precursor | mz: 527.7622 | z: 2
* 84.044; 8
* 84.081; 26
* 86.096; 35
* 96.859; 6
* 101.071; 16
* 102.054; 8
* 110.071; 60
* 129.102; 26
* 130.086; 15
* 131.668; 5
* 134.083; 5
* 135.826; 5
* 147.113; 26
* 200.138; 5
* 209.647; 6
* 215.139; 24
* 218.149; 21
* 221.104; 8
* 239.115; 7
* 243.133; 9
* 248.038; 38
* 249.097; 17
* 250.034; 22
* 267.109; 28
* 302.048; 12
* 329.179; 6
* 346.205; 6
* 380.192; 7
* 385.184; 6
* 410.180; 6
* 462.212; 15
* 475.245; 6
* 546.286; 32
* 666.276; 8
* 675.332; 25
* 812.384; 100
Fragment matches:
y(7)	812.384
imm. H	110.071
imm. L/I	86.096
y(5)	546.286
internal EH	267.109
imm. K-NH3	84.081
y(1)-H2O	129.102
y(1)	147.113
y(6)	675.332
a(2)	215.139
y(2)	218.149
internal EH-H2O	249.097
imm. Q	101.071
y(8)-H2O++	462.212
y(1)-NH3	130.086
b(2)	243.133
imm. E-H2O	84.044
imm. E	102.054
b(3)	380.192
internal EH-CO	239.115
b(7)-H2O++	410.180
y(4)	475.245
y(3)-NH3	329.179
y(3)	346.205
y(2)-H2O	200.138
Ranking:
* LEHEAEQAK (high)
Modifications: none
Calculated monoisotopic mass: 1053.5091 Da
Error: +0.7 ppm
Bonds covered: 7 of 8
Order not shown by the fragments: L1-E2

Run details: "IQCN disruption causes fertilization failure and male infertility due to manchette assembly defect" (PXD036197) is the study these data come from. This sample is of Mus musculus origin. Experimental condition: strain: C57BL/6J; material: testis; time: 8 weeks of age; extract: calmodulin immunoprecipitation eluate. The peptides result from digestion with trypsin. Acquisition was done on Q Exactive HF. The peak lists were processed by MaxQuant, which moves fragments of known charge to their 1+ m/z.